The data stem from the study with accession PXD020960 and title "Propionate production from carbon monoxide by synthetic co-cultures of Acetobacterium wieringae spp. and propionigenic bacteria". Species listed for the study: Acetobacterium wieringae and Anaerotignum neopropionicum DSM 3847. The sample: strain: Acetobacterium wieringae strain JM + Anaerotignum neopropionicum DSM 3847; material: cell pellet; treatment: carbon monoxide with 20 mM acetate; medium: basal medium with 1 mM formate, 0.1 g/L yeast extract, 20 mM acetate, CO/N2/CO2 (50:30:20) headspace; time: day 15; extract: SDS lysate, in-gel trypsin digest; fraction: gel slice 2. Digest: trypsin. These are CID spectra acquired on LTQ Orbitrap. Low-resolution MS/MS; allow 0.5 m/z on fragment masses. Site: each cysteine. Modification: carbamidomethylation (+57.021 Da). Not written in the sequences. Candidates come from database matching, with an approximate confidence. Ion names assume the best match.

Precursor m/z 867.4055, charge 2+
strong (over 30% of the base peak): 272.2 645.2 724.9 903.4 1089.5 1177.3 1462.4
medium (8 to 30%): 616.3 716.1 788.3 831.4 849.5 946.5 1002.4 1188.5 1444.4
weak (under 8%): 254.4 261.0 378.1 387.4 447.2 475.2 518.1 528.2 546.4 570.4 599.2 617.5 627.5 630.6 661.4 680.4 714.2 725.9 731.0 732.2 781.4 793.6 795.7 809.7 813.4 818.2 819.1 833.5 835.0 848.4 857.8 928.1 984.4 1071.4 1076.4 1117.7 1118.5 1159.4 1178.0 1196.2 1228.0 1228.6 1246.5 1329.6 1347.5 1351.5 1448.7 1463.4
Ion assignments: 272.2 is y2, 616.3 is y5, 788.3 is y7, 903.4 is y8, 1002.4 is y9, 1089.5 is y10, 1188.5 is y11, 1351.5 is y12, 1448.7 is y13, 724.9 is y13++, 781.4 is y14++, 546.4 is b5, 645.2 is b6, 732.2 is b7, 831.4 is b8, 946.5 is b9, 1118.5 is b11, 1246.5 is b12, 1347.5 is b13, 1462.4 is b14, 984.4 is y9-H2O, 1071.4 is y10-H2O, 716.1 is y13-H2O++, 528.2 is b5-H2O, 813.4 is b8-H2O, 1329.6 is b13-H2O, 1444.4 is b14-H2O, 518.1 is a5, 1463.4 is b14 isotope
Peptide call: N[Deamidated]GLPYVSVDGDQTDPR (0.99)
Mass error: +3.5 ppm | Explained intensity: 81% | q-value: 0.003 | Protein: R-phenyllactate dehydratase subunit alpha (fldB, A0A136WE19) | Stretches of unproven order: N1-G2, G10-D11, P15-R16